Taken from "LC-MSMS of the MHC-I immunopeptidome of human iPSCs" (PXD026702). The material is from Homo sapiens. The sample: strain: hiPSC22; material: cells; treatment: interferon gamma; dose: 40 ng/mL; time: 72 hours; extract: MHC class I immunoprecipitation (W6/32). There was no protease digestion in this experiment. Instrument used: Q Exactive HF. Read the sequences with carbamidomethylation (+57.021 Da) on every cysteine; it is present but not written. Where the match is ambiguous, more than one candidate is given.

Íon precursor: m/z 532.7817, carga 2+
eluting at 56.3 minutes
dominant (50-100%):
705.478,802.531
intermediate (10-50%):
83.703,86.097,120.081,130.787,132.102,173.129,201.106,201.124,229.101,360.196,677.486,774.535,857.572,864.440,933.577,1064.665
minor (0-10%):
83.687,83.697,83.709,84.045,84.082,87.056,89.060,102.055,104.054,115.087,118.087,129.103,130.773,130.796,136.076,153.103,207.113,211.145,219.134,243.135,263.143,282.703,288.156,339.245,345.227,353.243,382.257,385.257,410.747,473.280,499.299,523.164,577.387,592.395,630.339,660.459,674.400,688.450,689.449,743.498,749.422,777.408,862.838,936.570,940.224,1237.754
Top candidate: SLSFMNPRL
ID confidence: confident, 99%
Molecular formula: C47H77N13O13S | Calculated mass: 1063.5485 Da | Error: +0.4 ppm | Protein's organism: Homo sapiens | Residues the ladder does not order: S1-L2, P7-R8
Peaks accounted for: a2 at 173.13, imm(L/I) at 86.10, y7 at 864.44, b2 at 201.12, imm(F) at 120.08, y1 at 132.10, y6 at 777.41, y5 at 630.34, y4 at 499.30, imm(M) at 104.05, y3 at 385.26, b3 at 288.16, imm(N) at 87.06
Further peaks fit a co-eluting peptide: KPRPIIPML, charge 2, m/z 532.84; its peaks: y2 at 263.14, y3 at 360.20, b3 at 382.26, y4 at 473.28, b5 at 592.40, b6 at 705.48, b7 at 802.53, b8 at 933.58, y8 at 936.57